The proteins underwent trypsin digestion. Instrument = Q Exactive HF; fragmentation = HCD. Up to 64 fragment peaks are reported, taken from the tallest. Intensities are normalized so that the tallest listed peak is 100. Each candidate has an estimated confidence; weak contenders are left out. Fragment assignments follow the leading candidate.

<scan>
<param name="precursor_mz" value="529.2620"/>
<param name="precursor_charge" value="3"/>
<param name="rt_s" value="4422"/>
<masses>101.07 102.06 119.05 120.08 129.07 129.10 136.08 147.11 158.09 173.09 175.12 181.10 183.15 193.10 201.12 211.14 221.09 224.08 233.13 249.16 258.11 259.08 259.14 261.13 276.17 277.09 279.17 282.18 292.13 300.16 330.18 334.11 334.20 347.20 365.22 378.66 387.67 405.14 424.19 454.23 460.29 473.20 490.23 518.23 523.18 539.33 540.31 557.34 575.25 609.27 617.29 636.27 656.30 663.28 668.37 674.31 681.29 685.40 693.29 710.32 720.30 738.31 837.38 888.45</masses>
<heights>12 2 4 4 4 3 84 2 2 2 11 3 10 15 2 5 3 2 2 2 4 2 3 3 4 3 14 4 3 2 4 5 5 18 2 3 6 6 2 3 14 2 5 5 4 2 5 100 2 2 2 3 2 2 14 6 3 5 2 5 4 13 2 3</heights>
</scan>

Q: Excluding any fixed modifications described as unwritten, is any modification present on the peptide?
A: Yes, the peptide bears oxidation on M4.

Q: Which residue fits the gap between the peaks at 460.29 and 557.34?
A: The gap is 97.05, which matches proline (P), residue mass 97.05.

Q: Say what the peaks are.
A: a_2 at 101.07 | imm(E) at 102.06 | b_2 at 129.07 | imm(Y) at 136.08 | y_1-NH3 at 158.09 | internal-AT at 173.09 | y_1 at 175.12 | internal-PL-CO at 183.15 | internal-YG-CO at 193.10 | internal-PL at 211.14 | internal-YG at 221.09 | internal-M[Oxidation]L-CO at 233.13 | b_3 at 258.11 | internal-EM[Oxidation]-H2O at 259.08 | y_2-NH3 at 259.14 | internal-M[Oxidation]L at 261.13 | y_2 at 276.17 | internal-EM[Oxidation] at 277.09 | y_5++ at 279.17 | internal-PLA at 282.18 | internal-YQ at 292.13 | y_3-NH3 at 330.18 | internal-GEM[Oxidation] at 334.11 | y_6-H2O++ at 334.20 | y_3 at 347.20 | b_4 at 405.14 | internal-M[Oxidation]LY at 424.19 | b_5-CH4SO at 454.23 | y_4 at 460.29 | a_5 at 490.23 | b_5 at 518.23 | y_5-H2O at 539.33 | y_5-NH3 at 540.31 | y_5 at 557.34 | b_6-CH4SO at 617.29 | b_6-H2O at 663.28 | y_6-NH3 at 668.37 | b_7-CH4SO at 674.31 | b_6 at 681.29 | y_6 at 685.40 | a_7 at 710.32 | b_7-H2O at 720.30 | b_7 at 738.31 | b_8-CH4SO at 837.38 | y_8-NH3 at 888.45

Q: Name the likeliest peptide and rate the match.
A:
#1 AGEM[Oxidation]LYGYQPLATR - 0.99

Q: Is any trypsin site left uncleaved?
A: Missed cleavages: none.